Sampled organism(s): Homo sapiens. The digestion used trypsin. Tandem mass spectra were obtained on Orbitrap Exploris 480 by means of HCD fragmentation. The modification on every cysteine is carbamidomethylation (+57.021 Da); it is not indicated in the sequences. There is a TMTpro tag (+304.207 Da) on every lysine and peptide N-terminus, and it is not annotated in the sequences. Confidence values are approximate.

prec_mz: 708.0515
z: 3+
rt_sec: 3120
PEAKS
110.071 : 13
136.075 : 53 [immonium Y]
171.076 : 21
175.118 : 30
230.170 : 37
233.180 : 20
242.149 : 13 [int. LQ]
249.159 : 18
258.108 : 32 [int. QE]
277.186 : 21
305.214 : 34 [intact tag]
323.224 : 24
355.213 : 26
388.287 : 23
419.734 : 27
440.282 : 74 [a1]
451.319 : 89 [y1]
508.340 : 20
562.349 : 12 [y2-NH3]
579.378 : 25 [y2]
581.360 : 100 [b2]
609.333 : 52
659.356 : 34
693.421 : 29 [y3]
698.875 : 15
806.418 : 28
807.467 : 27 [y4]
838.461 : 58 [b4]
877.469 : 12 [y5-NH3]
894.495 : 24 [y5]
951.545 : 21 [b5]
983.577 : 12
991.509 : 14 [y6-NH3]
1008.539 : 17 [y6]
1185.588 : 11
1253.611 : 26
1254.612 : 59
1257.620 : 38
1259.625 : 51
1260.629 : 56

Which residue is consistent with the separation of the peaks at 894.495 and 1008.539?
Gap: 114.044 | Match: asparagine (N) | Residue mass: 114.043

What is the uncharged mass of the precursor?
Applying (m/z − 1.00728) × 3 yields 2121.133 Da.

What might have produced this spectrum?
YLQEIYNSNNQK
Chance of being right: 0.99